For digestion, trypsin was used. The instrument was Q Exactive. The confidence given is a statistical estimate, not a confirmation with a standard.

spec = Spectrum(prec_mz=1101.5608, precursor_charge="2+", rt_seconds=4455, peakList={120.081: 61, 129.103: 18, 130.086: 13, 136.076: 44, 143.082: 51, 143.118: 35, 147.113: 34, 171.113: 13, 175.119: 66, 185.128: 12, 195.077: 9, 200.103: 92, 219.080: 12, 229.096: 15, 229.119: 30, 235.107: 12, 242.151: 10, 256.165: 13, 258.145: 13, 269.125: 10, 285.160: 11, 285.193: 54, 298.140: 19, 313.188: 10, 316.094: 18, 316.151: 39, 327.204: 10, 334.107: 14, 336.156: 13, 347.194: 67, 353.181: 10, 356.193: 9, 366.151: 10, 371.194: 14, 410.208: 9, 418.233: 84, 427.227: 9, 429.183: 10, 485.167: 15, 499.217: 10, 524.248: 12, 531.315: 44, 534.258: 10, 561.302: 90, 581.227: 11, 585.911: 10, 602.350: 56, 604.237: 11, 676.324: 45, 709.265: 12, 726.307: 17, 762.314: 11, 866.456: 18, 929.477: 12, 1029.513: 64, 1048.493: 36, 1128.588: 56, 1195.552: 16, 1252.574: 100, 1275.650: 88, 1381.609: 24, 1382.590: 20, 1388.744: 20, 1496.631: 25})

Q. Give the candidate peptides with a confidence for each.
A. AAGLNNSDALFVYTYALAAEK - 0.99

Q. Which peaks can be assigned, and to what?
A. 147.113: y1 +K, 347.194: y3 +AE, 418.233: y4 +A, 531.315: y5 +L, 602.350: y6 +A, 866.456: y8 +TY, 1029.513: y9 +Y, 1128.588: y10 +V, 1275.650: y11 +F, 1388.744: y12 +L, 143.082: b2 +AA, 200.103: b3 +G, 313.188: b4 +L, 427.227: b5 +N, 129.103: y1-H2O, 130.086: y1-NH3, 258.145: y2-H2O, 410.208: b5-NH3, 524.248: b6-NH3, 726.307: b8-NH3, 285.193: a4, 143.118: internal-GL-CO, 171.113: internal-GL, 185.128: internal-AL, 235.107: internal-YA, 242.151: internal-AGL, 256.165: internal-ALA, 327.204: internal-ALAA, 336.156: internal-TYA, 356.193: internal-AGLN, 499.217: internal-YTYA, 120.081: immonium F, 136.076: immonium Y